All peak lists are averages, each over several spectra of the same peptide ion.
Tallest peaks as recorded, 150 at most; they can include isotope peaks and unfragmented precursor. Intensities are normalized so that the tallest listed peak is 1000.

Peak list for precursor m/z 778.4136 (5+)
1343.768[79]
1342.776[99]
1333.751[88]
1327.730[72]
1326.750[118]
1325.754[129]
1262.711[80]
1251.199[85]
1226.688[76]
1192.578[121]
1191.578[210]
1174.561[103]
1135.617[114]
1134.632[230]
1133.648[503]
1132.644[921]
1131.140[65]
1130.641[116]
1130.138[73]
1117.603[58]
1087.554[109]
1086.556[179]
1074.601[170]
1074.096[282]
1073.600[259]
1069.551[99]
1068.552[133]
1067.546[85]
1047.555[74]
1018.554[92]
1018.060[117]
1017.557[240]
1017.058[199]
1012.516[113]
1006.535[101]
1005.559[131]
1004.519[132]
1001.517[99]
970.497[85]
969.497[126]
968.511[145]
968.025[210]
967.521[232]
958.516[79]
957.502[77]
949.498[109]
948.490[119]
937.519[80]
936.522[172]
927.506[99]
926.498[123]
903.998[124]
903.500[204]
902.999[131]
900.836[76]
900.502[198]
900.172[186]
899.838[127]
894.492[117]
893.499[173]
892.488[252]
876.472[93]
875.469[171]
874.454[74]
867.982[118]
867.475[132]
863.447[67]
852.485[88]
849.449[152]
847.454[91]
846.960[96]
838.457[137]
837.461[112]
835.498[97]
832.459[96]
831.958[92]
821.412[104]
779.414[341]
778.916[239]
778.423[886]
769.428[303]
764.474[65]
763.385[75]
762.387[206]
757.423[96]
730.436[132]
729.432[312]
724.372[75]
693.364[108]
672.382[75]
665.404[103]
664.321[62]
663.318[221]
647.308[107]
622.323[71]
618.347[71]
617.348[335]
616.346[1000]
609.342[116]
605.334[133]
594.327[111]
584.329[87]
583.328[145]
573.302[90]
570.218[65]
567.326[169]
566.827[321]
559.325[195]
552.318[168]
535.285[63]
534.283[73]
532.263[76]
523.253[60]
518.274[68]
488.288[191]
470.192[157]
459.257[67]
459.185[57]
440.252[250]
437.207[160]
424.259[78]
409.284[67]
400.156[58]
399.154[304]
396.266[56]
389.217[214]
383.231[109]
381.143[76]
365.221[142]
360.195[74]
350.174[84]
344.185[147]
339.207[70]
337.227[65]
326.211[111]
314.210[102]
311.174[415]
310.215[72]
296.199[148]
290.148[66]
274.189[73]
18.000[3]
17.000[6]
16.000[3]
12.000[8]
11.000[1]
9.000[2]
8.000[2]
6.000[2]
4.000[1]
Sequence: LVTYQTDANGQPVNQILVEAATDIAKELYLGAVVDR, probability 0.99
Formula: C172H279N45O57
Theoretical neutral mass: 3887.0316 Da
Intensity explained: 49%
Backbone bonds with an ion: 22 of 35
From protein: Succinate--CoA ligase [ADP-forming] subunit beta (sucC, P0A836)
Location: 81-116
Stretches of unproven order: L1-T3, Y4-Q5, T6-D7, A8-Q11, P12-V13, N14-Q15, T22-I24, E27-L28, D35-R36
Assignments: y6 = 616.346, p 5+ = 778.423, internal-PVN = 311.174, y6 isotope = 617.348, y7 = 729.432, y20 2+ isotope = 1074.096, y20 2+ = 1073.600, y8 = 892.488, y19 2+ isotope = 1017.557, y18 2+ = 967.521, y10 = 1134.632, y3 = 389.217, b11 = 1191.578, y18 2+ isotope = 968.025, y17 2+ isotope = 903.500, y19 2+ = 1017.058, y25 3+ 2nd isotope = 900.502, y5 = 559.325, y4 = 488.288, y25 3+ isotope = 900.172, y8 isotope = 893.499, y8-NH3 = 875.469, y20 2+ 2nd isotope = 1074.601, internal-PVNQI = 552.318, b3-H2O = 296.199, y18 2+ 2nd isotope = 968.511, y7 2+ = 365.221, b5 = 605.334, y7 isotope = 730.436, y16 2+ = 867.475, y17 2+ = 902.999, y25 3+ = 899.838, y17 2+ 2nd isotope = 903.998, b11 isotope = 1192.578, y16 2+ isotope = 867.982, y8 2nd isotope = 894.492, y19 2+ 2nd isotope = 1018.060, y21 2+ isotope = 1130.641, b7 = 821.412, b11-NH3 = 1174.561, internal-PVNQIL = 665.404, b3 = 314.210, y15 2+ isotope = 832.459, y8-NH3 isotope = 876.472, y19 2+ 3rd isotope = 1018.554, y15 2+ = 831.958, y12 = 1333.751, y23 2+ = 1251.199, y11 = 1262.711, y18-H2O 2+ = 958.516, y25 3+ 3rd isotope = 900.836, y21 2+ = 1130.138, y6 2nd isotope = 618.347, b4-H2O = 459.257, y2 = 290.148, y21 2+ 2nd isotope = 1131.140, y10-NH3 = 1117.603

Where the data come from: The sample is from Escherichia coli. Fragmentation type: HCD.